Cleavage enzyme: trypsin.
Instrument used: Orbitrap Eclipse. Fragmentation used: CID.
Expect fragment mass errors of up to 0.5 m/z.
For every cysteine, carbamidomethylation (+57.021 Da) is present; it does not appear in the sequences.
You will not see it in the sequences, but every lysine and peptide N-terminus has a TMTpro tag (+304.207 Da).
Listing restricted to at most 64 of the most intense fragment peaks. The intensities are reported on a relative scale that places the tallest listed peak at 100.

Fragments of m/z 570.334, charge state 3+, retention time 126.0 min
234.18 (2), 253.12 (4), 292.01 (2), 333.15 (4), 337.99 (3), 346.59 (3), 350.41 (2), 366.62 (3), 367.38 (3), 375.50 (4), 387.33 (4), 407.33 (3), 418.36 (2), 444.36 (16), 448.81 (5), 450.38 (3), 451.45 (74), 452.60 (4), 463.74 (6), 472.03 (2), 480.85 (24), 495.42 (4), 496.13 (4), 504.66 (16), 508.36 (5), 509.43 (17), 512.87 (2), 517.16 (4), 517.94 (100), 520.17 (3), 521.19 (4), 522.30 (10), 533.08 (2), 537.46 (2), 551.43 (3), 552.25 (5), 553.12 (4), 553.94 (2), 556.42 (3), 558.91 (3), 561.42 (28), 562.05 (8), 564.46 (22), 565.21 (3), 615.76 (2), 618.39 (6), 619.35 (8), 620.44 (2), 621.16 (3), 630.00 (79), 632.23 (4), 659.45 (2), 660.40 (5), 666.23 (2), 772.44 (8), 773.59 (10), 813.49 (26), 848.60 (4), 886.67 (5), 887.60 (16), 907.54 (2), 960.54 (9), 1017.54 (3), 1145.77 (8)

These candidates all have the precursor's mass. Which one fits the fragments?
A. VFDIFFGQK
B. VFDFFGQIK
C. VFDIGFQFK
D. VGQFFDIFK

Final answer: B, VFDFFGQIK. Compare the matched b and y ions: 4 for A, 12 for B, 4 for C and 1 for D.

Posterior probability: 99%
What each peak is:
| m/z | ion |
|---|---|
| 630.00 | b8 2+ |
| 451.45 | y1 |
| 813.49 | b4 |
| 480.85 | b5 2+ |
| 564.46 | y2 |
| 509.43 | b6 2+ |
| 522.30 | y6 2+ |
| 960.54 | b5 |
| 1145.77 | b7 |
| 448.81 | y5 2+ |
| 452.60 | y1 isotope |
| 1017.54 | b6 |
| 407.33 | b4 2+ |
| 551.43 | b2 |